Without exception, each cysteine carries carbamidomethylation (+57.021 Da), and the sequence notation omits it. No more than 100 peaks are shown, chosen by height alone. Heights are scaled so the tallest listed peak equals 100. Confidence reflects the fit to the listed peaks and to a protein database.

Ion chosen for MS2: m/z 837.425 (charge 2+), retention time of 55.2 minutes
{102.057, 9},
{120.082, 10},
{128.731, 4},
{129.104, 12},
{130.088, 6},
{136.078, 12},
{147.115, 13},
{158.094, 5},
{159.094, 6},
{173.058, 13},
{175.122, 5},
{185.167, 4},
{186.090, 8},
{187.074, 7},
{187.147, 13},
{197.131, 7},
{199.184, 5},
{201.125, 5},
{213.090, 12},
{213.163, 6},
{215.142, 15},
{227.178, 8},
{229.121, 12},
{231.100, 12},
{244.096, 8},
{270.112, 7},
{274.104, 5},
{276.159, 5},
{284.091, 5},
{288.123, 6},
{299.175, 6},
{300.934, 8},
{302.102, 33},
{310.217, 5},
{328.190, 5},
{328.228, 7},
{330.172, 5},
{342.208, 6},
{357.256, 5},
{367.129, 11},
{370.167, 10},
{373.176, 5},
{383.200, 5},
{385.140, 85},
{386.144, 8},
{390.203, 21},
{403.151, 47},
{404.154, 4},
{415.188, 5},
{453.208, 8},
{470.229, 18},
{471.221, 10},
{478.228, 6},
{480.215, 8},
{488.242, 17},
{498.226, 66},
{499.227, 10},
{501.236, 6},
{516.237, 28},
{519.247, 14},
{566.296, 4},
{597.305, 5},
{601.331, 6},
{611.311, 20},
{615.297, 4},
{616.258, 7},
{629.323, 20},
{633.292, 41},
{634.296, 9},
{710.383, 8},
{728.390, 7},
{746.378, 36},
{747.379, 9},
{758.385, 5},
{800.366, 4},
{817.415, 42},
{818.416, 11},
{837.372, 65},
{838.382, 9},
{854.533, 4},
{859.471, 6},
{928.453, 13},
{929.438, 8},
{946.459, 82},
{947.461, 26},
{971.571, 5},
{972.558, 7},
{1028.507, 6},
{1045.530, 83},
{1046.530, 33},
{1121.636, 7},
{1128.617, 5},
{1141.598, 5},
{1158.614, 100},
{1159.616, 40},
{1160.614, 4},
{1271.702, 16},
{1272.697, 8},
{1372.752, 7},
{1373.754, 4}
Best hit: DGETILVEALNENEK - 99%
Mods: none; Calculated monoisotopic mass: 1672.8156 Da; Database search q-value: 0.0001; Source protein: S1-like domain-containing RNA-binding protein (RAK27_17415, A0AAW9K9F3); Residues: 279-293; Protein's organism: Carnobacterium maltaromaticum; Observed mass: 1672.835 Da
Peak assignments: 147.115 (y1 +K); 276.159 (y2 +E); 390.203 (y3 +N); 519.247 (y4 +E); 633.292 (y5 +N); 746.378 (y6 +L); 817.415 (y7 +A); 946.459 (y8 +E); 1045.530 (y9 +V); 1158.614 (y10 +L); 1271.702 (y11 +I); 1372.752 (y12 +T); 173.058 (b2 +DG); 302.102 (b3 +E); 403.151 (b4 +T); 516.237 (b5 +I); 629.323 (b6 +L); 728.390 (b7 +V); 129.104 (y1-H2O); 130.088 (y1-NH3); 373.176 (y3-NH3); 501.236 (y4-H2O); 928.453 (y8-H2O); 929.438 (y8-NH3); 1028.507 (y9-NH3); 1141.598 (y10-NH3); 284.091 (b3-H2O); 385.140 (b4-H2O); 498.226 (b5-H2O); 611.311 (b6-H2O); 710.383 (b7-H2O); 274.104 (a3); 488.242 (a5); 601.331 (a6); 185.167 (LV-CO internal); 187.074 (GE internal); 187.147 (TI-CO internal); 197.131 (TI-H2O internal); 199.184 (IL-CO internal); 201.125 (VE-CO internal); 213.090 (ET-H2O internal); 213.163 (LV internal); 215.142 (TI internal); 227.178 (IL internal); 229.121 (VE internal); 231.100 (ET internal); 244.096 (NE internal); 270.112 (GET-H2O internal); 288.123 (GET internal); 299.175 (ALN internal); 310.217 (TIL-H2O internal); 328.228 (TIL internal); 342.208 (LVE internal); 102.057 (imm. E); 386.144 (b4-H2O isotope); 404.154 (b4 isotope); 499.227 (b5-H2O isotope); 634.296 (y5 isotope); 747.379 (y6 isotope); 818.416 (y7 isotope); 947.461 (y8 isotope); 1046.530 (y9 isotope); 1159.616 (y10 isotope); 1160.614 (y10 2nd isotope); 1272.697 (y11 isotope); 1373.754 (y12 isotope)

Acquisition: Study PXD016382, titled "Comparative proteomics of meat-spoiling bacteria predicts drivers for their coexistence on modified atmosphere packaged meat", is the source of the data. The sample: material: bacterial cells; medium: meat simulation medium; time: exponential growth phase. The proteins were cleaved with trypsin. Fragmentation: HCD; instrument: Q Exactive HF-X.